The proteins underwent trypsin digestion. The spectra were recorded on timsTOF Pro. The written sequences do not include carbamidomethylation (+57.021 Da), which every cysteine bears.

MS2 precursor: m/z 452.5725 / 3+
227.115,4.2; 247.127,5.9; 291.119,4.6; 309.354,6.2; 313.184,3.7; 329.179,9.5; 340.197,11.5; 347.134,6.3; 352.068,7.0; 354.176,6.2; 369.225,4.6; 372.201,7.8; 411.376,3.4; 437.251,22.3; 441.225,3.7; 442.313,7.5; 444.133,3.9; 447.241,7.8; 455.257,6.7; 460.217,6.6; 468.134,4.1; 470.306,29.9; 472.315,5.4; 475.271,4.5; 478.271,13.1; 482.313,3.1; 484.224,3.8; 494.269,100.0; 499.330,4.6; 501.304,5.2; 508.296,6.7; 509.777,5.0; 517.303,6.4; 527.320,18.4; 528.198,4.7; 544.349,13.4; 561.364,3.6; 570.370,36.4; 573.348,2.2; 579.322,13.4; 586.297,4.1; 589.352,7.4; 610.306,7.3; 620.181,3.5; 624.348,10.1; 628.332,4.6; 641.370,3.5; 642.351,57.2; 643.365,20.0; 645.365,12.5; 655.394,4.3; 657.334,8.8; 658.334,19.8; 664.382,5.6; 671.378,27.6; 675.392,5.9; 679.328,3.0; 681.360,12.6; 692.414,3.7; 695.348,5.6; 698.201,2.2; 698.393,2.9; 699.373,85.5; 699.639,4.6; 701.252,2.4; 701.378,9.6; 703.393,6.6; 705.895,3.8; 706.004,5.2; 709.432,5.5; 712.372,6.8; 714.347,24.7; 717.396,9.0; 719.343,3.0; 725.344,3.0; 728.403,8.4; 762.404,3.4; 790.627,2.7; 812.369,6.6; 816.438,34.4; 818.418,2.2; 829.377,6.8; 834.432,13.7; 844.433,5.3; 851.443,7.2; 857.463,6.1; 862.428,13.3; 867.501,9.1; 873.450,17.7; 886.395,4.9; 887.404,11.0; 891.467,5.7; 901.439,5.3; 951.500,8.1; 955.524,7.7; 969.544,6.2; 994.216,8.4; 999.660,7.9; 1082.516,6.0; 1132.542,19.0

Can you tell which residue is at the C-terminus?
Arginine, R.

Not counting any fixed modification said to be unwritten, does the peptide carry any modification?
Modifications to report: none.

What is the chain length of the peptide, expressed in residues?
12 residues long.

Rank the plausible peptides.
SRLLGDGYGYVR
Assignment confidence: 99%

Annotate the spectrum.
y4: 494.269
b7: 699.373
b6: 642.351
b4: 470.306
a7: 671.378
y6: 714.347
y3: 437.251
b5: 527.320
b8: 862.428
b7-H2O: 681.360
b3-NH3: 340.197
b6-H2O: 624.348
y5: 657.334
a4: 442.313
y7: 829.377
b10: 1082.516
b8-H2O: 844.433
b9-H2O: 901.439
y8: 886.395
a5: 499.330
b2-NH3: 227.115

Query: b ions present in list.
b4, b5, b6, b7, b8 and b10.

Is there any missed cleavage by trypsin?
No cut occurred after R2, so the count is 1.